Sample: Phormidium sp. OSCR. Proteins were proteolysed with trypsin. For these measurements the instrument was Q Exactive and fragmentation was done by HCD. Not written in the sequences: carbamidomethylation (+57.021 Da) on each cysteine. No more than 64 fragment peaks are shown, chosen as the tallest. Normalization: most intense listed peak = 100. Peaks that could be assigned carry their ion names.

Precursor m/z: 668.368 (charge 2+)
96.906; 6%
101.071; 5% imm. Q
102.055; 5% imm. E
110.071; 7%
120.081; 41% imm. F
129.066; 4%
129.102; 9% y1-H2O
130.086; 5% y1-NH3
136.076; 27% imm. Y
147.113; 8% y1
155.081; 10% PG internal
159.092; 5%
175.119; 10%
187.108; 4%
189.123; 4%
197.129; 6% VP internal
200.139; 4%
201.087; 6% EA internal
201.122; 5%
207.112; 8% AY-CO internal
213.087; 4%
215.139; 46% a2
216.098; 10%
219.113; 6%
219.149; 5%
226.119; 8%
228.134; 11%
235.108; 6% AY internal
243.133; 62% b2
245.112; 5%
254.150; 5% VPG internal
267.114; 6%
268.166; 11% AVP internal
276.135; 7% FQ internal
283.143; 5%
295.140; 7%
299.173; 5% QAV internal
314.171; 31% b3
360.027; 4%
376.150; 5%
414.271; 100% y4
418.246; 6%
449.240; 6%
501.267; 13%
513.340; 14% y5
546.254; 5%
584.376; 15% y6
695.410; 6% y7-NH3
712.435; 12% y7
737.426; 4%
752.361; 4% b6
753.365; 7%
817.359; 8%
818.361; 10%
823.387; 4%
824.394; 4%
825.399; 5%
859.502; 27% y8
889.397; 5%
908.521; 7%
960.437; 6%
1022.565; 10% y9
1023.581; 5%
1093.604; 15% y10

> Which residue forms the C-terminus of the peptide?
Lysine (K)

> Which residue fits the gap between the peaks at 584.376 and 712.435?
Difference 128.059, in line with glutamine (Q) (residue mass 128.059).

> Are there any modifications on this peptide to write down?
Modifications to report: none.

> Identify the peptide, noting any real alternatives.
LEAYFQAVPGLK [99%]